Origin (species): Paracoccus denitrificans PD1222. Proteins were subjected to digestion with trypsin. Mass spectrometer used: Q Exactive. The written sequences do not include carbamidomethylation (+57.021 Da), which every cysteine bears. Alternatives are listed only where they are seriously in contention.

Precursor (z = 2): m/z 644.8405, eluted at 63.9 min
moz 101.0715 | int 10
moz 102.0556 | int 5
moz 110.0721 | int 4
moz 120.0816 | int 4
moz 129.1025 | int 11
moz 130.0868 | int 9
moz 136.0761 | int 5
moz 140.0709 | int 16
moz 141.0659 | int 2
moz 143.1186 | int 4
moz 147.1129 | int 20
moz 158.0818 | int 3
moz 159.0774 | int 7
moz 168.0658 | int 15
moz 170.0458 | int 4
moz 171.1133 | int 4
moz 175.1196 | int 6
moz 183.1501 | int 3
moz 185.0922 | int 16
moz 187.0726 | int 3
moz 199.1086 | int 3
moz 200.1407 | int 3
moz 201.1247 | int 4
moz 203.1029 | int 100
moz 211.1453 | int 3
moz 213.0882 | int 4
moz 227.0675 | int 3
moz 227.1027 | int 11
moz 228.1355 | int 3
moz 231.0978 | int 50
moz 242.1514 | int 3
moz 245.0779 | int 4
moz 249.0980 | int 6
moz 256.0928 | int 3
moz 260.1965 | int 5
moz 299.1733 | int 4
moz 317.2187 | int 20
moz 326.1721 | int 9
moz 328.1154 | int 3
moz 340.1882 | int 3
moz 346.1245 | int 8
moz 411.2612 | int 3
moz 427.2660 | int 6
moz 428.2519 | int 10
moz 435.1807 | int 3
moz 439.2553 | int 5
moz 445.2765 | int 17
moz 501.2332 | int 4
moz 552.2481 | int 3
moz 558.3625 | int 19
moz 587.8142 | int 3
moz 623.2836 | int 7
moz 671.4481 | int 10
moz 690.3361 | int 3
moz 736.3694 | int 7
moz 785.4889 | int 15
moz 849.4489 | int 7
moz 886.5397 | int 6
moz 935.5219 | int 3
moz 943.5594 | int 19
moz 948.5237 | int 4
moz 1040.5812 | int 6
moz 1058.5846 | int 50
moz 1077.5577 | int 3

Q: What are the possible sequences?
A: {"TEDGTNLLQGLK": "99%"}

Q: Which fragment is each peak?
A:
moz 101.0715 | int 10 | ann immonium Q
moz 102.0556 | int 5 | ann immonium E
moz 110.0721 | int 4 | ann ?
moz 120.0816 | int 4 | ann ?
moz 129.1025 | int 11 | ann y1-H2O
moz 130.0868 | int 9 | ann y1-NH3
moz 136.0761 | int 5 | ann ?
moz 140.0709 | int 16 | ann ?
moz 141.0659 | int 2 | ann int(GT-H2O)
moz 143.1186 | int 4 | ann int(GL-CO)
moz 147.1129 | int 20 | ann y1
moz 158.0818 | int 3 | ann ?
moz 159.0774 | int 7 | ann int(GT)
moz 168.0658 | int 15 | ann ?
moz 170.0458 | int 4 | ann ?
moz 171.1133 | int 4 | ann int(GL)
moz 175.1196 | int 6 | ann ?
moz 183.1501 | int 3 | ann ?
moz 185.0922 | int 16 | ann ?
moz 187.0726 | int 3 | ann ?
moz 199.1086 | int 3 | ann ?
moz 200.1407 | int 3 | ann int(NL-CO)
moz 201.1247 | int 4 | ann ?
moz 203.1029 | int 100 | ann a2
moz 211.1453 | int 3 | ann ?
moz 213.0882 | int 4 | ann b2-H2O
moz 227.0675 | int 3 | ann int(ED-H2O)
moz 227.1027 | int 11 | ann ?
moz 228.1355 | int 3 | ann int(NL)
moz 231.0978 | int 50 | ann b2
moz 242.1514 | int 3 | ann int(LQ)
moz 245.0779 | int 4 | ann int(ED)
moz 249.0980 | int 6 | ann ?
moz 256.0928 | int 3 | ann ?
moz 260.1965 | int 5 | ann y2
moz 299.1733 | int 4 | ann int(LQG)
moz 317.2187 | int 20 | ann y3
moz 326.1721 | int 9 | ann ?
moz 328.1154 | int 3 | ann b3-H2O
moz 340.1882 | int 3 | ann ?
moz 346.1245 | int 8 | ann b3
moz 411.2612 | int 3 | ann ?
moz 427.2660 | int 6 | ann y4-H2O
moz 428.2519 | int 10 | ann y4-NH3
moz 435.1807 | int 3 | ann ?
moz 439.2553 | int 5 | ann ?
moz 445.2765 | int 17 | ann y4
moz 501.2332 | int 4 | ann ?
moz 552.2481 | int 3 | ann ?
moz 558.3625 | int 19 | ann y5
moz 587.8142 | int 3 | ann ?
moz 623.2836 | int 7 | ann ?
moz 671.4481 | int 10 | ann y6
moz 690.3361 | int 3 | ann ?
moz 736.3694 | int 7 | ann ?
moz 785.4889 | int 15 | ann y7
moz 849.4489 | int 7 | ann ?
moz 886.5397 | int 6 | ann y8
moz 935.5219 | int 3 | ann ?
moz 943.5594 | int 19 | ann y9
moz 948.5237 | int 4 | ann ?
moz 1040.5812 | int 6 | ann y10-H2O
moz 1058.5846 | int 50 | ann y10
moz 1077.5577 | int 3 | ann ?

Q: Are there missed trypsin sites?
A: It has none.

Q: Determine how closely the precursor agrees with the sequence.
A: Calculation gives m/z 644.8408, hence an error of -0.5 ppm.